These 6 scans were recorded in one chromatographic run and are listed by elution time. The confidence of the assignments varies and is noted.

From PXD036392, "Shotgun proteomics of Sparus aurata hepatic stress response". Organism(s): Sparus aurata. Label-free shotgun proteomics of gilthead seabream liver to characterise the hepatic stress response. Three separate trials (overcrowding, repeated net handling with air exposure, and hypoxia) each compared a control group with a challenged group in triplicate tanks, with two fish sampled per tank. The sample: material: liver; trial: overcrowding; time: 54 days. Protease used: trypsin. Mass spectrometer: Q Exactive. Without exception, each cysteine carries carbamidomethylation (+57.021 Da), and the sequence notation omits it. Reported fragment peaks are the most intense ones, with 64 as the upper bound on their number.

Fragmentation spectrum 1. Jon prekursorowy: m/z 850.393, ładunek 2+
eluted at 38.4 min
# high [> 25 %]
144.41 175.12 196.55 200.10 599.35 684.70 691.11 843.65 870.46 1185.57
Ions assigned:
ion	m/z
y1	175.12
b2	200.10
y5	599.35
y8	870.46
y11	1185.57
Call: AQEDAGEEAAEPVVER
Confidence: strong, 90%
Molecular formula: C69H110N20O30
Bonds covered: 5 of 15
Taxon: Sparus aurata
Order not fixed by the main ion series: A1-Q2, E3-A5, G6-E8, A9-E11, P12-E15

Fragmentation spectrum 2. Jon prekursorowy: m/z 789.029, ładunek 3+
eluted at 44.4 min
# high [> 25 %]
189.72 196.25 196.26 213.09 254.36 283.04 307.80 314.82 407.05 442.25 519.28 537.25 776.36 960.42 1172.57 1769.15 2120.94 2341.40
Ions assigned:
ion	m/z
y5	519.28
b9 2+	537.25
y7	776.36
b8	960.42
b10	1172.57
Call: RVCEVDSNIVSESNPCPSTSK
Confidence: strong, 90%
Molecular formula: C94H157N29O38S2
Bonds covered: 5 of 20
Taxon: Sparus aurata
Order not fixed by the main ion series: R1-N8, S11-N14, P15-C16, P17-K21

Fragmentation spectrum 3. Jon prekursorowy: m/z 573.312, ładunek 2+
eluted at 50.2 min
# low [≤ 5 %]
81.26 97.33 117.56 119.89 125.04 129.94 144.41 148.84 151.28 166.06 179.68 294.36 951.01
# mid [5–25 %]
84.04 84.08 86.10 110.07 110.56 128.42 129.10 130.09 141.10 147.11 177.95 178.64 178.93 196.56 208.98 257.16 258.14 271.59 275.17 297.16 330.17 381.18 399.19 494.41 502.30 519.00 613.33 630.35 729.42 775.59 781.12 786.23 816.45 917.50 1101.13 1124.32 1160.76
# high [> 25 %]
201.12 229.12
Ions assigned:
ion	m/z
imm(Q-NH3)	84.04
imm(K-NH3)	84.08
imm(L/I)	86.10
y1-H2O	129.10
y1-NH3	130.09
y1	147.11
a2	201.12
b2	229.12
y2-H2O	257.16
y2-NH3	258.14
y2	275.17
b3	330.17
b4-H2O	399.19
y4	502.30
y5-NH3	613.33
y5	630.35
y6	729.42
y7	816.45
y8	917.50
Call: DLTSVQNLQK
Confidence: very strong, 99%
Molecular formula: C48H84N14O18
Bonds covered: 7 of 9
Taxon: Sparus aurata
Order not fixed by the main ion series: D1-L2, N7-L8

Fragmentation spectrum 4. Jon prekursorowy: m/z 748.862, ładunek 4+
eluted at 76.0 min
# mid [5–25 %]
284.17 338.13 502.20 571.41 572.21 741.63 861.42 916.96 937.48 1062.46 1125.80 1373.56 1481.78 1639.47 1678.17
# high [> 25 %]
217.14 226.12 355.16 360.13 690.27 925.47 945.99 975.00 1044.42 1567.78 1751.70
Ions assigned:
ion	m/z
y2	284.17
int. PQE	355.16
b3	360.13
b6	690.27
y17-NH3 2+	916.96
y17 2+	925.47
y18 2+	975.00
b9	1044.42
Call: AQCLGCPQEVPDNSEDLRGPLTASIHK
Confidence: weak, 60%

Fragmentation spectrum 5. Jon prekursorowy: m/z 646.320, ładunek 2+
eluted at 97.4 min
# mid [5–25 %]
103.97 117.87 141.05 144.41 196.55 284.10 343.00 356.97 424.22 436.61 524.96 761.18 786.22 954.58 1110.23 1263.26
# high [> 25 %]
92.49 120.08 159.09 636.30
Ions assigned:
ion	m/z
imm(W)	159.09
y3	424.22
y5	636.30
Call: ELWNIPDNYK
Confidence: weak, 60%

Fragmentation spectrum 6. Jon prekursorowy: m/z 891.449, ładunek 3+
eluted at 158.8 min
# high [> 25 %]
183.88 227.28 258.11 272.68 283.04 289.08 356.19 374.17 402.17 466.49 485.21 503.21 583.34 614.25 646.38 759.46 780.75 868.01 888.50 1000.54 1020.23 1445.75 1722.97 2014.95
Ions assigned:
ion	m/z
int. EQ	258.11
b2	289.08
int. QIN	356.19
a3	374.17
b3	402.17
b4-H2O	485.21
b4	503.21
b5-H2O	614.25
y6	646.38
y7	759.46
y8	888.50
Call: [+42.0106]-MDLTEQINQLEADLQELGSLLEK
Confidence: strong, 90%
Molecular formula: C114H190N28O43S
Bonds covered: 6 of 22
Taxon: Sparus aurata
Order not fixed by the main ion series: M1-D2, E5-Q15, G18-K23